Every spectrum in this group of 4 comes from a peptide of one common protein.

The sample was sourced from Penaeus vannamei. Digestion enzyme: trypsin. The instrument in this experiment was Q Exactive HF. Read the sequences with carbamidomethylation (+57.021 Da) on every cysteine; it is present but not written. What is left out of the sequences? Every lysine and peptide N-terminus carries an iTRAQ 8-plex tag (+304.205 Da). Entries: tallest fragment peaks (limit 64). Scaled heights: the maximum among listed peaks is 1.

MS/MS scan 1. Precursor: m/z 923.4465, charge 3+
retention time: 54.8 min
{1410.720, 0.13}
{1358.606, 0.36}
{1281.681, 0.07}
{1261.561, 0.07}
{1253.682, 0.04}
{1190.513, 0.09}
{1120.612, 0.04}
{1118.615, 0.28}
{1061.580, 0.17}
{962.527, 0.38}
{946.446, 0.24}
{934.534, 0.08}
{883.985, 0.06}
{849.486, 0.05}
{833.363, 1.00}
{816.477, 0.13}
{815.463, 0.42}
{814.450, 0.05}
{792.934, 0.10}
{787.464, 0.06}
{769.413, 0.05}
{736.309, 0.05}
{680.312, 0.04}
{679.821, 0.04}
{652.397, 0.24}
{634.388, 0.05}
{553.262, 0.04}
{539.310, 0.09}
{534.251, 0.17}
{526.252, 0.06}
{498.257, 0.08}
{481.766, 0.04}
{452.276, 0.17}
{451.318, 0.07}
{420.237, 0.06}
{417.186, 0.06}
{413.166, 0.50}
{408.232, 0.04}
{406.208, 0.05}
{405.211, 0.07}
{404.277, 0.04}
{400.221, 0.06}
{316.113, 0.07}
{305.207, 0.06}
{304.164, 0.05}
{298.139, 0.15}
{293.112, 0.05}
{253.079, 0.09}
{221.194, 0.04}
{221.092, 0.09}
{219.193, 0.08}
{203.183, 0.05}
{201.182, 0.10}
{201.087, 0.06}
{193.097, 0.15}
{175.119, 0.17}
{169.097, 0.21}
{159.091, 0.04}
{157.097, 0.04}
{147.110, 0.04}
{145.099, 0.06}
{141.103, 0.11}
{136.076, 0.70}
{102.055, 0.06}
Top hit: FSLYFVGYEPAEDIPSDETER
How sure: 99%
Interpreted peaks: Imm-E at 102.055; Imm-Y at 136.076; int. PA-28 at 141.103; int. VG at 157.097; int. PA at 169.097; y1 at 175.119; int. GY-28 at 193.097; int. AE at 201.087; int. GY at 221.092; int. YE at 293.112; int. EPA at 298.139; y2 at 304.164; int. AED at 316.113; y3 at 405.211; int. PAED at 413.166; y7^2 at 417.186; b1 at 452.276; int. PAEDI at 526.252; y4 at 534.251; b2 at 539.310; b3-18 at 634.388; b3 at 652.397; y6 at 736.309; a4 at 787.464; b4 at 815.463; y7 at 833.363; a5 at 934.534; y8 at 946.446; b5 at 962.527; b7 at 1118.615; y10 at 1190.513; a8 at 1253.682; y11 at 1261.561; b8 at 1281.681; y12 at 1358.606; b9 at 1410.720

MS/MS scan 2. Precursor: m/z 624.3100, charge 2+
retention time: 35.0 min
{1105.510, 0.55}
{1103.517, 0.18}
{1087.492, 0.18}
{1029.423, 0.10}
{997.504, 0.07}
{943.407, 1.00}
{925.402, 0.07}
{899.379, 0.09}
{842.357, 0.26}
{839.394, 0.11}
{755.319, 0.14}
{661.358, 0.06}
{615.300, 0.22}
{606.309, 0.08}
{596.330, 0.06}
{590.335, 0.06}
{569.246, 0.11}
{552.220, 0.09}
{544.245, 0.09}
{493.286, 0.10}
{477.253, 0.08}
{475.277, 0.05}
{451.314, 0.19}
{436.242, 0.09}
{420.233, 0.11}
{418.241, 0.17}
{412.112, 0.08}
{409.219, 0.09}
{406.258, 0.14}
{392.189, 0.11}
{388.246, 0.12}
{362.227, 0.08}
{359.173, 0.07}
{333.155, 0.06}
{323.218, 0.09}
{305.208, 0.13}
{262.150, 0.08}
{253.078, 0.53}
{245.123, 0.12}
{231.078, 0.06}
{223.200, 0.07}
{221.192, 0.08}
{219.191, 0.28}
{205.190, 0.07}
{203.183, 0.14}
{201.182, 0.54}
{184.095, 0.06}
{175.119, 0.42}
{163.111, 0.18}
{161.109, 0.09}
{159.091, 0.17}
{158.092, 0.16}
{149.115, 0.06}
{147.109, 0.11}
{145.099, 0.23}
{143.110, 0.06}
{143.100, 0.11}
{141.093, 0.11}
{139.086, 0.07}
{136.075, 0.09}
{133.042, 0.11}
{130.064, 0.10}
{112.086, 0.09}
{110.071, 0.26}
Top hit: TSWCFSR
How sure: 99%
Interpreted peaks: Imm-R-17 at 112.086; Imm-C(cam) at 133.042; y1-17 at 158.092; Imm-W at 159.091; y1 at 175.119; y2-17 at 245.123; y2 at 262.150; cleaved tag at 305.208; y3-17 at 392.189; b1 at 406.258; y3 at 409.219; b2-18 at 475.277; b2 at 493.286; y4-17 at 552.220; y4 at 569.246; precursor-18^2 at 615.300; b3-18 at 661.358; y5 at 755.319; b4 at 839.394; y6 at 842.357

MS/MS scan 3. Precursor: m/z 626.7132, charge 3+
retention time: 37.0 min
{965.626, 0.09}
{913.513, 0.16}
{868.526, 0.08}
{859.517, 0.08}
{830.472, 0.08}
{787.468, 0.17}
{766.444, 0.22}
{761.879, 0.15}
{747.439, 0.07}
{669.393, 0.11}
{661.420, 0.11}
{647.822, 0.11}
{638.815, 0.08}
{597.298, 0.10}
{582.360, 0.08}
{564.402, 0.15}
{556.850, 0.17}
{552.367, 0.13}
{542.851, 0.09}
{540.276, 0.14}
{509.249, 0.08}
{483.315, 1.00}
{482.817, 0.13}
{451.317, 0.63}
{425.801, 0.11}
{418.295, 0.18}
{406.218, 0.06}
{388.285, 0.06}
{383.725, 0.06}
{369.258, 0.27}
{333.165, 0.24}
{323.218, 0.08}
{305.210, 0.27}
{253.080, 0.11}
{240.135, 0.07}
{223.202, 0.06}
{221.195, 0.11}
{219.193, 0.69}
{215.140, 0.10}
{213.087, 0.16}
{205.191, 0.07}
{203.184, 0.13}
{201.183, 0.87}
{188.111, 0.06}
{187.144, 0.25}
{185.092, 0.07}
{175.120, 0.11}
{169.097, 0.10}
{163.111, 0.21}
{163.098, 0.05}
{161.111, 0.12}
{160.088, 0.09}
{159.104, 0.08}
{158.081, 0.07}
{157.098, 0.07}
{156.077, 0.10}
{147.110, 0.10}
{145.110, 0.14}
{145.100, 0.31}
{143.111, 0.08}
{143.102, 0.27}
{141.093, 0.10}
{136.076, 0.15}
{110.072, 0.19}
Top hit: KLDFPSMK
How sure: 99%
Interpreted peaks: cleaved tag at 305.210; b1^2 at 369.258; y4^2 at 383.725; b2^2 at 425.801; y1 at 451.317; b3^2 at 483.315; b4^2 at 556.850; y2 at 582.360; y3 at 669.393; y4 at 766.444; y5 at 913.513; b3 at 965.626

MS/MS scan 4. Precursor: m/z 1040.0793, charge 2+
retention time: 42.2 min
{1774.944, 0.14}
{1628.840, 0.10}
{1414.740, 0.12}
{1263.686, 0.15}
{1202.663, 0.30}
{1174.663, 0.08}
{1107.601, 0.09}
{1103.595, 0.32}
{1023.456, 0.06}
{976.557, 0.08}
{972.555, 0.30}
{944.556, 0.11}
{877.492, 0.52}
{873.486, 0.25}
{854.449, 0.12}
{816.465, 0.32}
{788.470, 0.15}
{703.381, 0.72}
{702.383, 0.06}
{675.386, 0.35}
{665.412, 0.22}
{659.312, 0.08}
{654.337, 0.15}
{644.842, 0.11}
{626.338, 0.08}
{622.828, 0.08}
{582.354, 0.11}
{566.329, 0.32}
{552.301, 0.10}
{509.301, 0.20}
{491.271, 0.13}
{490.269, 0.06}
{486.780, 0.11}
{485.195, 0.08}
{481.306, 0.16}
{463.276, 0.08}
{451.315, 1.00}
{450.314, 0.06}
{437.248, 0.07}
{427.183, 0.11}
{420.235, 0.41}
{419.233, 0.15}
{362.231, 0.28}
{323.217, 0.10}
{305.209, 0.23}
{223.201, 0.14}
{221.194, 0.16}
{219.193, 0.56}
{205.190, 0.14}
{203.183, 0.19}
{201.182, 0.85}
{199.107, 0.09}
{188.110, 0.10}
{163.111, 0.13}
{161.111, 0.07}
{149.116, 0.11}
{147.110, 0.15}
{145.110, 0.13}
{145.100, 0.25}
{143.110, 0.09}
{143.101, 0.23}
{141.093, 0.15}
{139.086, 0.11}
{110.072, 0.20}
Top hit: GFGHIGVMVPDVDK
How sure: 99%
Interpreted peaks: Imm-H at 110.072; b1 at 362.231; int. PDVD at 427.183; y1 at 451.315; a2 at 481.306; b7^2 at 486.780; b2 at 509.301; b8^2 at 552.301; y3 at 665.412; a4 at 675.386; b4 at 703.381; a5 at 788.470; b5 at 816.465; b6 at 873.486; y5 at 877.492; a7 at 944.556; b7 at 972.555; y6 at 976.557; b8 at 1103.595; y7 at 1107.601; a9 at 1174.663; b9 at 1202.663; y9 at 1263.686; b11 at 1414.740; b13 at 1628.840

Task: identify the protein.
Lactoylglutathione lyase (C7M84_005519, A0A423THJ4).

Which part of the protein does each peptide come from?
KLDFPSMK (161-168), FSLYFVGYEPAEDIPSDETER (169-189), TSWCFSR (190-196), GFGHIGVMVPDVDK (226-239).

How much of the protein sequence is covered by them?
17% of the protein: 50 of 286 residues.